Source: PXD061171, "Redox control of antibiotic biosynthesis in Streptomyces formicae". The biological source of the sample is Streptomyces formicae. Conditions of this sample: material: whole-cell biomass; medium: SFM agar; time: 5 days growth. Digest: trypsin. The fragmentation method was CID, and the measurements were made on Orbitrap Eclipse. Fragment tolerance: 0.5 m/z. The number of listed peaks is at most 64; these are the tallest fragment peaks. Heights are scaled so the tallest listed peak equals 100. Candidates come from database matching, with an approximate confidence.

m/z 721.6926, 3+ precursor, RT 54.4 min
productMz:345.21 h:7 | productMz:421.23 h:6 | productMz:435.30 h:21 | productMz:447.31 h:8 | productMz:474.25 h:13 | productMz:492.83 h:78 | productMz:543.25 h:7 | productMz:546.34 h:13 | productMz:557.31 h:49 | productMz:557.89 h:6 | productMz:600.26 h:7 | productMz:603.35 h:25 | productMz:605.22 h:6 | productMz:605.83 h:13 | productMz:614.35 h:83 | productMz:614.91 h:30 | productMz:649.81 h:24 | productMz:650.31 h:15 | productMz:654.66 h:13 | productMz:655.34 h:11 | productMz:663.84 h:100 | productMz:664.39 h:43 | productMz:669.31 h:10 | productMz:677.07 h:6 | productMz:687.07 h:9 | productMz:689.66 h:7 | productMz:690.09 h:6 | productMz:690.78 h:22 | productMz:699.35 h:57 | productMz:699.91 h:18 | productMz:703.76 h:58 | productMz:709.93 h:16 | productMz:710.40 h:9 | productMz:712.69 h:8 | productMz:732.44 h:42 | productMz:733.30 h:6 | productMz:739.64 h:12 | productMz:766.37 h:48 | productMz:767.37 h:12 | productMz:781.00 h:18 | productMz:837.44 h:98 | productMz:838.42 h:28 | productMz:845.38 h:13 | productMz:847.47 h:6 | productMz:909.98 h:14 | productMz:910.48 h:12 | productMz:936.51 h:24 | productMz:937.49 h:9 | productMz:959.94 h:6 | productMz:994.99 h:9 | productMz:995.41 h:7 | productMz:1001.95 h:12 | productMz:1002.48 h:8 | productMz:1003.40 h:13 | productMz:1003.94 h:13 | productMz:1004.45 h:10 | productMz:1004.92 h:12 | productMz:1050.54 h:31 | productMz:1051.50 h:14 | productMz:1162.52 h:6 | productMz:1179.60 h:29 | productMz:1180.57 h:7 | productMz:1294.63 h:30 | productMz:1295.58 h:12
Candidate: [+304.2071]-AAVGEHDENVAYEEVAR
Chance of being right: 99%
Also possible: -
Bond coverage: 14 of 16
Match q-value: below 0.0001
Observed mass: 2162.056 Da
Peak annotations: 345.21: y3; 435.30: b6++; 447.31: b2; 474.25: y4; 492.83: b7++; 546.34: b3; 557.31: b8++; 603.35: y5; 605.22: b9-H2O++; 614.35: b9++; 663.84: b10++; 699.35: b11++; 732.44: b5; 733.30: b5 13C; 766.37: y6; 767.37: y6 13C; 781.00: y13++ or b12++; 837.44: y7; 838.42: y7 13C; 845.38: b13++; 909.98: b14++; 936.51: y8; 937.49: y8 13C; 959.94: b15++; 994.99: b16++; 1050.54: y9; 1051.50: y9 13C; 1162.52: y10-NH3; 1179.60: y10; 1180.57: y10 13C; 1294.63: y11; 1295.58: y11 13C